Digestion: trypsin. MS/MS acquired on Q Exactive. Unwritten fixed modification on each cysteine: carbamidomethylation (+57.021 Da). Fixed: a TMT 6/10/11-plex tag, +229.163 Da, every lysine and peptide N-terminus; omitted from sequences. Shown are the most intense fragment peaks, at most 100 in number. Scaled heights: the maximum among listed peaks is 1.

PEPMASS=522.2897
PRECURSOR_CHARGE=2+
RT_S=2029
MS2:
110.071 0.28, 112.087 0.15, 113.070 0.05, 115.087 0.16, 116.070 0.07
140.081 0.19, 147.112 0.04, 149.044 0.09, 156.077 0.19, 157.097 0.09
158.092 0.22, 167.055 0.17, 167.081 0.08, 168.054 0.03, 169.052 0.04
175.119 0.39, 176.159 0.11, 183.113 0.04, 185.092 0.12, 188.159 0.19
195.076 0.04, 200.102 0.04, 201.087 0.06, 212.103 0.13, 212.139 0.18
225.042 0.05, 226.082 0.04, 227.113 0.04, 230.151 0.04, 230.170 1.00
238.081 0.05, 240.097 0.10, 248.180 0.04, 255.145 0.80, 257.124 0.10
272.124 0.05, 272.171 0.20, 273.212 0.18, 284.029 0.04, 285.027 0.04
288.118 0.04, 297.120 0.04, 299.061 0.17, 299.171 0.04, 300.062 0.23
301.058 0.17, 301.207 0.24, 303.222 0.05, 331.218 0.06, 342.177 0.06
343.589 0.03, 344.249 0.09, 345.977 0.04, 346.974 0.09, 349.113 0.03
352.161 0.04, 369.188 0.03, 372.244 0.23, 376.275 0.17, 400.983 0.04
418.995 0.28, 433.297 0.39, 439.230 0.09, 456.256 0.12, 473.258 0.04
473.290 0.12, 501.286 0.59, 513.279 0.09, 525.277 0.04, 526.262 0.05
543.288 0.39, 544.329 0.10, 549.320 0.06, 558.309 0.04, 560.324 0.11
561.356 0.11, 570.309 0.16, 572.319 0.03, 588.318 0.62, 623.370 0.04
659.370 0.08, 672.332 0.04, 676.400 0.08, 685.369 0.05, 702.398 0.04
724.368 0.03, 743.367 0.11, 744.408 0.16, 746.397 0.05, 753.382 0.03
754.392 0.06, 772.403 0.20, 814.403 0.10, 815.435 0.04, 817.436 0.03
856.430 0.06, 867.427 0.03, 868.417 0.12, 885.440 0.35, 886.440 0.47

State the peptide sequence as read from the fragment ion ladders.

The neutral mass calculated from the precursor m/z 522.2897 and charge 2+ is 1042.565 Da.

y series read C-terminus first; origin at water plus a proton (19.018):
y1 175.119: +156.101 = R
y2 272.171: +97.052 = P
y4 456.256: +184.085 = perhaps P + S (order unknown)
y5 543.288: +87.032 = S
y6 672.332: +129.044 = E
y7 743.367: +71.035 = A
The whole peptide (MH+) lies 300.21 above the last y ion, matching A with the terminal +229.16

b series, read from the N-terminus, starting from a proton (1.007):
b1 301.207: +300.200 = A with the terminal +229.16
b2 372.244: +71.037 = A
b3 501.286: +129.042 = E
b4 588.318: +87.032 = S
b5 685.369: +97.051 = P
b6 772.403: +87.034 = S
Gap from the last b ion to MH+ - H2O: 253.16 = perhaps P + R (order unknown)

Calculated mass 1042.561 Da; matched peptide AAESPSPR.

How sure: 99%
What each peak is: 230.17 = cleaved tag | 255.15 = y2-NH3 | 588.32 = b4 | 501.29 = b3 | 543.29 = y5 | 175.12 = y1 | 301.21 = b1 | 372.24 = b2 | 158.09 = y1-NH3 | 272.17 = y2 | 772.40 = b6 | 273.21 = a1 | 570.31 = b4-H2O | 744.41 = a6 | 112.09 = R-NH3 immonium | 473.29 = a3 | 456.26 = y4 | 560.32 = a4 | 743.37 = y7 | 513.28 = p-H2O^2+ | 439.23 = y4-NH3 | 344.25 = a2 | 754.39 = b6-H2O | 342.18 = y3-NH3 | 526.26 = y5-NH3 | 272.12 = int SPS | 685.37 = b5 | 672.33 = y6 | 288.12 = int AES | 525.28 = y5-H2O